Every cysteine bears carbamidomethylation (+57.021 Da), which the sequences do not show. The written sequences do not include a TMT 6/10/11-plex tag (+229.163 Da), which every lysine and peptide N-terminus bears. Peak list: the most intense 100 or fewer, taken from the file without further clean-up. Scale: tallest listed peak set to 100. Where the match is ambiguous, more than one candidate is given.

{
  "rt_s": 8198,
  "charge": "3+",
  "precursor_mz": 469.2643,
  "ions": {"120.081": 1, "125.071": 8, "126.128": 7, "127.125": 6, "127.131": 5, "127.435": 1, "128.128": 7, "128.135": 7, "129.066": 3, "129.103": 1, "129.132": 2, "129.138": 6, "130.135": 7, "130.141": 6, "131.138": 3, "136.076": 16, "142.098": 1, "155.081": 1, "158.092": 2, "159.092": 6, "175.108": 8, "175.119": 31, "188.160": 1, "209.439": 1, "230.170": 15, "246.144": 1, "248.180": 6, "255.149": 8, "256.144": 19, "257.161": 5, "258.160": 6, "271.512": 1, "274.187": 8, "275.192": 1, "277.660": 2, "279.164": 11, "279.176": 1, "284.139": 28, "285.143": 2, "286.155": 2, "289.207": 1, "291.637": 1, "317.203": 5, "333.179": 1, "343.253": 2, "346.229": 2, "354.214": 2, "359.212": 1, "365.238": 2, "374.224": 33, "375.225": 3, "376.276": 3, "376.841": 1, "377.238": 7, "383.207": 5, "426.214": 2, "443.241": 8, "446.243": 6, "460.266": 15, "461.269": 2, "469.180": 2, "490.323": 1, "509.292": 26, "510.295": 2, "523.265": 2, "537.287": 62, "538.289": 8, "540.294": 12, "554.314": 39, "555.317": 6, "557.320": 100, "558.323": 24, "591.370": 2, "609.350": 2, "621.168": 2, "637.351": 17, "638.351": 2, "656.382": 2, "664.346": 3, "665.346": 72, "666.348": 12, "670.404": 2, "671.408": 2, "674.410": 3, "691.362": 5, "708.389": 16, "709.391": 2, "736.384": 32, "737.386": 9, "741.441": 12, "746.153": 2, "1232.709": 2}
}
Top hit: SGYQALPWVR, firm
Chemical formula: C63[13C]4H101N16[15N]O16
Explained intensity: 83%
Cleavages seen: 9 of 9
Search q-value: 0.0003
Matched peaks:
126.128 tag reporter
127.125 tag reporter
127.131 tag reporter
128.128 tag reporter
128.135 tag reporter
129.132 tag reporter
129.138 tag reporter
130.135 tag reporter
130.141 tag reporter
131.138 tag reporter
136.076 Y immonium
158.092 y1-NH3
159.092 W immonium
175.119 y1
230.170 intact tag
256.144 PW-CO internal
257.161 y2-NH3
258.160 WV-CO internal
274.187 y2
275.192 y2 isotope
279.164 y4++
284.139 PW internal
285.143 PW internal isotope
286.155 WV internal
289.207 a1
317.203 b1
346.229 a2
374.224 b2
375.225 b2 isotope
383.207 PWV internal
443.241 y3-NH3
460.266 y3
461.269 y3 isotope
509.292 a3
510.295 a3 isotope
537.287 b3
538.289 b3 isotope
540.294 y4-NH3
557.320 y4
558.323 y4 isotope
637.351 a4
638.351 a4 isotope
665.346 b4
666.348 b4 isotope
670.404 y5
671.408 y5 isotope
708.389 a5
709.391 a5 isotope
736.384 b5
737.386 b5 isotope
741.441 y6

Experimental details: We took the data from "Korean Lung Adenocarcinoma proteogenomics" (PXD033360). The biological material was derived from Homo sapiens. Sample details: material: lung tissue; clinical group: never-smoker lung adenocarcinoma without EGFR or ALK alteration; extract: tryptic peptides, high-pH reversed-phase fraction, global proteome; fraction: 12. Proteolysis: trypsin. Fragment spectra were generated by HCD and measured on Q Exactive.